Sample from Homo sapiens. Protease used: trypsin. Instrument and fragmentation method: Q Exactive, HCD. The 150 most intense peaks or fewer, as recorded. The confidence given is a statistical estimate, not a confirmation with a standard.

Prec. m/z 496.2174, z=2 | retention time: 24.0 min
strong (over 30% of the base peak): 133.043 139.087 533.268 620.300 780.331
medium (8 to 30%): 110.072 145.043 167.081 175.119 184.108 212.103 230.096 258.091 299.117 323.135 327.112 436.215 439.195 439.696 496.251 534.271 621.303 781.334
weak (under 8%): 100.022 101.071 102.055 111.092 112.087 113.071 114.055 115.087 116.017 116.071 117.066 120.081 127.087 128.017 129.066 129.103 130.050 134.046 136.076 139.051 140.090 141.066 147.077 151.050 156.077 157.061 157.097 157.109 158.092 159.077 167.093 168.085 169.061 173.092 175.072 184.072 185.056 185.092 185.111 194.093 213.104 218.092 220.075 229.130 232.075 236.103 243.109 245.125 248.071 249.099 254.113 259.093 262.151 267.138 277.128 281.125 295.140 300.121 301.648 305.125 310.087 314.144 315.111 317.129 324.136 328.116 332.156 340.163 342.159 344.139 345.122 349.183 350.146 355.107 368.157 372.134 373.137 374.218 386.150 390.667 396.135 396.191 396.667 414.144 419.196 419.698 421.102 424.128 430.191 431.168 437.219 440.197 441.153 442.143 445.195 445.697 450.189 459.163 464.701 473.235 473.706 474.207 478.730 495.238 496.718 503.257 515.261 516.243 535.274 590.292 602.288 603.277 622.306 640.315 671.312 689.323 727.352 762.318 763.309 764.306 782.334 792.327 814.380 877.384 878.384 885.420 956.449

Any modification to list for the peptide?
Yes. To report: carbamidomethylation on the N-terminus and carbamidomethylation on C3.

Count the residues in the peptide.
It has 9 residues.

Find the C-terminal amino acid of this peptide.
That is arginine (R).

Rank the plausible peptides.
[+57.0215]-GPC[+57.0215]SPSSSR (confidence 85%)

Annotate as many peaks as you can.
Imm-R-NH3 at 112.087 | Imm-C(cam) at 133.043 | Imm-C(cam) iso1 at 134.046 | internal SS-CO at 147.077 | internal SS-H2O at 157.061 | internal SP-CO at 157.097 | y1-H2O at 157.109 | y1-NH3 at 158.092 | internal SP-H2O at 167.081 | internal SP-H2O iso1 at 168.085 | internal SS at 175.072 | y1 at 175.119 | a2 at 184.108 | internal SP at 185.092 | a2 iso1 at 185.111 | b2-H2O at 194.093 | b2 at 212.103 | internal C[+57.0215]S-CO at 220.075 | internal PC[+57.0215]-CO at 230.096 | y2-NH3 at 245.125 | internal C[+57.0215]S at 248.071 | internal PC[+57.0215] at 258.091 | internal PC[+57.0215] iso1 at 259.093 | y2 at 262.151 | y5++ at 267.138 | y6-H2O++ at 301.648 | internal PC[+57.0215]S-H2O at 327.112 | internal PC[+57.0215]S-H2O iso1 at 328.116 | y3-NH3 at 332.156 | a3 at 344.139 | internal PC[+57.0215]S at 345.122 | y3 at 349.183 | b3 at 372.134 | b3 iso1 at 373.137 | y7++ at 390.667 | y8-H2O++ at 430.191 | a4 at 431.168 | y4 at 436.215 | y4 iso1 at 437.219 | y8++ at 439.195 | y8++ iso1 at 439.696 | y8++ iso2 at 440.197 | b4-H2O at 441.153 | b4 at 459.163 | y5-H2O at 515.261 | y5-NH3 at 516.243 | y5 at 533.268 | y5 iso1 at 534.271 | y5 iso2 at 535.274 | y6-H2O at 602.288 | y6-NH3 at 603.277 | y6 at 620.300 | y6 iso1 at 621.303 | y6 iso2 at 622.306 | y7-H2O at 762.318 | y7-NH3 at 763.309 | y7 at 780.331 | y7 iso1 at 781.334 | y7 iso2 at 782.334 | y8 at 877.384 | y8 iso1 at 878.384

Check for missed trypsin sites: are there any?
No missed cleavages.

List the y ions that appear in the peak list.
y1, y2, y3, y4, y5, y6, y7 and y8.

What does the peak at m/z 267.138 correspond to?
At m/z 267.138: y5++, corresponding to the last 5 residues (PSSSR), charge 2+.

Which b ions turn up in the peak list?
b2, b3 and b4.